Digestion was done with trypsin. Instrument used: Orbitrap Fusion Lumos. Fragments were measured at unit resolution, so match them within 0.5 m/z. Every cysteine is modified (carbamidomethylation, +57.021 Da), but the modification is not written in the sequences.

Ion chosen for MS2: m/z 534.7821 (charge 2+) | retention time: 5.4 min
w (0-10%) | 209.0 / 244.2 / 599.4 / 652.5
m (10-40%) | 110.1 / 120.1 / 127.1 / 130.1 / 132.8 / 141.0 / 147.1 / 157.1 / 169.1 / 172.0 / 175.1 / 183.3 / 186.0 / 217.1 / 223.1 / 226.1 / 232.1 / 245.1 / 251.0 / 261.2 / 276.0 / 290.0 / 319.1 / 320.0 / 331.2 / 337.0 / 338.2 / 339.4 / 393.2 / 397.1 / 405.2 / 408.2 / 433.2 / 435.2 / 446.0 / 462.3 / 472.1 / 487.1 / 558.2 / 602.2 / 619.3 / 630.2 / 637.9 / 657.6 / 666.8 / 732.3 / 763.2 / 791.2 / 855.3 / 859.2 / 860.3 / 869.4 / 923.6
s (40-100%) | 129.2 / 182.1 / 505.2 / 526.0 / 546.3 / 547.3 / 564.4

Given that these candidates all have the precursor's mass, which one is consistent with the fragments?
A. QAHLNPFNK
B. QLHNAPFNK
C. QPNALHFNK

QAHLNPFNK, option A. A count of matched b and y ions gives 13 for A, 7 for B and 6 for C.

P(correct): 0.99
Assignments:
- 110.1: imm. H
- 120.1: imm. F
- 147.1: y1
- 172.0: a2
- 182.1: b2-H2O
- 261.2: y2
- 319.1: b3-H2O
- 320.0: b3-NH3
- 337.0: b3
- 408.2: y3
- 433.2: b4-NH3
- 435.2: y7 2+
- 505.2: y4
- 526.0: prec-H2O 2+
- 564.4: b5
- 619.3: y5
- 732.3: y6
- 869.4: y7